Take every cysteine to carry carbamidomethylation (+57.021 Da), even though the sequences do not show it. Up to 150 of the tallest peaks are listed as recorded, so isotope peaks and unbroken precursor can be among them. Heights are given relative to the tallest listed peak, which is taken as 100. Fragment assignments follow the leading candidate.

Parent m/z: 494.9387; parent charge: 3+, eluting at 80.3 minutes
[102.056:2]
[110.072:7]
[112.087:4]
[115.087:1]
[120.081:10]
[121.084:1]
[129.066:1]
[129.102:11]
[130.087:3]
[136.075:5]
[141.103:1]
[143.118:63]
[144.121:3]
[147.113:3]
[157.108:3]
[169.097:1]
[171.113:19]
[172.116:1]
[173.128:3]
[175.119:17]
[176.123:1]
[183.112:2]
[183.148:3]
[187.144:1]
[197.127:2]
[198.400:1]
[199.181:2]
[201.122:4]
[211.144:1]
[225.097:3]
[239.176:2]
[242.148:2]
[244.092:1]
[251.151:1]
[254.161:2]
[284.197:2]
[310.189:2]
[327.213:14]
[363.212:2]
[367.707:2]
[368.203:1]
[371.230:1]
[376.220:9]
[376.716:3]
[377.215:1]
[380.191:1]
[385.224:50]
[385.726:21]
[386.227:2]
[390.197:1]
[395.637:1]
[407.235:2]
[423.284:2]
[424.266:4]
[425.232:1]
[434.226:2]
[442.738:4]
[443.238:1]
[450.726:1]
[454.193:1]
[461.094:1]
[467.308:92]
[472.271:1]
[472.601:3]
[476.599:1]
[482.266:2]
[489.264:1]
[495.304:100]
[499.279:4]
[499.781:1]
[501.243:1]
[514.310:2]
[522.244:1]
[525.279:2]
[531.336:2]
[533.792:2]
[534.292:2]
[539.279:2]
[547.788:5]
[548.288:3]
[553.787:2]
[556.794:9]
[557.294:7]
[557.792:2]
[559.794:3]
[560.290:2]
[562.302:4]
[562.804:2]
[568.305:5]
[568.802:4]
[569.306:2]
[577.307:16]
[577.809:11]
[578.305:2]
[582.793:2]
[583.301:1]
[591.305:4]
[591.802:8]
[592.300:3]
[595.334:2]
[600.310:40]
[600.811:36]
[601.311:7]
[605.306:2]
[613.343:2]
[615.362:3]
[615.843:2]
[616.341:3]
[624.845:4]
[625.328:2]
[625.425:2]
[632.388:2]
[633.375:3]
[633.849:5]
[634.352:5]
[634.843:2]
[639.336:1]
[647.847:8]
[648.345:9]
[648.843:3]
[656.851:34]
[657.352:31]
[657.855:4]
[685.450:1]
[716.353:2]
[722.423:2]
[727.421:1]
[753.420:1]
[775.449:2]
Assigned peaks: y1 (175.119), y4 (531.336), y5 (632.388), y6++ (385.224), y7++ (442.738), y8++ (499.279), y9++ (556.794), y10++ (600.310), y11++ (656.851), b2 (171.113), b3 (284.197), b4 (371.230), y1-H2O (157.108), y4-NH3 (514.310), y5-NH3 (615.362), y6-H2O++ (376.220), y6-NH3++ (376.716), y7-NH3++ (434.226), y9-H2O++ (547.788), y10-H2O++ (591.305), y10-NH3++ (591.802), y11-H2O++ (647.847), y11-NH3++ (648.345), a2 (143.118), p-NH3+++ (489.264), int(LS-CO) (173.128), int(LS-H2O) (183.112), int(LS) (201.122), imm(H) (110.072), imm(R-NH3) (112.087), a2 M+1 (144.121), b2 M+1 (172.116), y1 M+1 (176.123), y6-NH3++ M+1 (377.215), y6++ M+1 (385.726), y6++ M+2 (386.227), y7++ M+1 (443.238), y8++ M+1 (499.781), y9-H2O++ M+1 (548.288), y9++ M+1 (557.294), y9++ M+2 (557.792), y10-NH3++ M+1 (592.300), y10++ M+1 (600.811), y10++ M+2 (601.311), y11-NH3++ M+1 (648.843), y11++ M+1 (657.352), y11++ M+2 (657.855)
Leading candidate: GLLSS(+27.99)LDHTSIRR (prob. 90%)
Formula: C62H107N21O21
Theoretical neutral mass: 1481.7950 Da
Error: -0.5 ppm
Matched intensity: 53%
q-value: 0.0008
Precursor neutral mass: 1481.794 Da
Residues the ladder does not order: G1-L2, S10-R12

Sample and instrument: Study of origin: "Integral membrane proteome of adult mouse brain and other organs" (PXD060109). Organism(s): Mus musculus. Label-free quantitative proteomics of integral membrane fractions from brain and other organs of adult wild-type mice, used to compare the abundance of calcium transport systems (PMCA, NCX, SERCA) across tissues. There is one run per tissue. The sample was digested using trypsin.